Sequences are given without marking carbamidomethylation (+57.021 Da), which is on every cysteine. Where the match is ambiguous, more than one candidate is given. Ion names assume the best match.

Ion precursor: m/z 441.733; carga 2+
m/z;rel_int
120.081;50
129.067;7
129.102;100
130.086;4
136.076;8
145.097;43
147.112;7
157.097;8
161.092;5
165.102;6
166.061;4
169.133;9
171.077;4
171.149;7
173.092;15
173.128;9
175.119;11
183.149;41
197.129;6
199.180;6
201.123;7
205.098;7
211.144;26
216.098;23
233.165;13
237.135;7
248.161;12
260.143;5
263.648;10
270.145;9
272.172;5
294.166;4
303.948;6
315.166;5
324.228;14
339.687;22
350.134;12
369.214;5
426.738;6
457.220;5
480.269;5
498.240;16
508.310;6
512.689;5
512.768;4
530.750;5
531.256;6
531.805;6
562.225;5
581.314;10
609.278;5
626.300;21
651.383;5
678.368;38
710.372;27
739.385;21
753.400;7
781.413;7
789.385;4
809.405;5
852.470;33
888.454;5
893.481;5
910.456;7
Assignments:
147.112 y1+
248.161 y2+
508.310 y4+
710.372 y6+
781.413 y7+
173.092 b2+
129.102 y1-H2O+
130.086 y1-NH3+
145.097 a2+
350.134 int. SDF
120.081 imm F
Assignment: TASDFITK - firm, 98%
Formula: C39H63N9O14 | Calculated mass: 881.4494 Da | Backbone bonds with an ion: 5 of 7 | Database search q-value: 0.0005 | Precursor neutral mass: 881.451 Da | Residues whose order the peaks leave open: S3-D4, F5-I6
Further peaks fit a co-eluting peptide: MKPILLQGHER, charge 3, m/z 441.25; its peaks: y1+ 175.119, b2+ 260.143, y4+ 498.240, y5+ 626.300, y6+ 739.385, y7+ 852.470

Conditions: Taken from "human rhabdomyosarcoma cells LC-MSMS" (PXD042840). Sample organism: Homo sapiens. Sample details: run type: blank. Proteolysis: trypsin. MS2 spectra: HCD, acquired on Q Exactive HF.